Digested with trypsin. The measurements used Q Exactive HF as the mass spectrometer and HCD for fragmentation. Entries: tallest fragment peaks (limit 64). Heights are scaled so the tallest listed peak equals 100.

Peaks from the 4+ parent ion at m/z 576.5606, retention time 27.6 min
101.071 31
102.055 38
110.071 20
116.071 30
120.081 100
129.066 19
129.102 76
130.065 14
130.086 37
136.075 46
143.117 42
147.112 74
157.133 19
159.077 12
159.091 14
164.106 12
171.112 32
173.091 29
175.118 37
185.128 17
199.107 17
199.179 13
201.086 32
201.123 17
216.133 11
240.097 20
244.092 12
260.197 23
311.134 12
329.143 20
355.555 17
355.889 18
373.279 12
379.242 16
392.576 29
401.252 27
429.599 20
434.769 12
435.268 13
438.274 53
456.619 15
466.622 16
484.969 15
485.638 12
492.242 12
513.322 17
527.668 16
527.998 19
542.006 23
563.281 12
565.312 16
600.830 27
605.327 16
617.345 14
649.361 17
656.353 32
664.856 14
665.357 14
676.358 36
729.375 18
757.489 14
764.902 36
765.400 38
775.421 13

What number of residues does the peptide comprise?
The peptide is 20 residues long.

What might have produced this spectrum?
SKEFIAVAEQAEQDLRDLLK [0.99]

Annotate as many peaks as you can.
101.071,immonium Q
102.055,immonium E
120.081,immonium F
129.102,y1-H2O
130.086,y1-NH3
147.112,y1
173.091,b3(2+)
199.107,b2-NH3
216.133,b2
260.197,y2
311.134,AEQ-H2O internal
329.143,AEQ internal
373.279,y3
492.242,b4
565.312,y9(2+)
600.830,y10(2+)
605.327,b5
656.353,y11-NH3(2+)
664.856,y11(2+)
665.357,y11(2+)+i
676.358,b6
729.375,y12(2+)
757.489,y6
764.902,y13(2+)
765.400,y13(2+)+i

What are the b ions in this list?
b2, b3, b4, b5 and b6.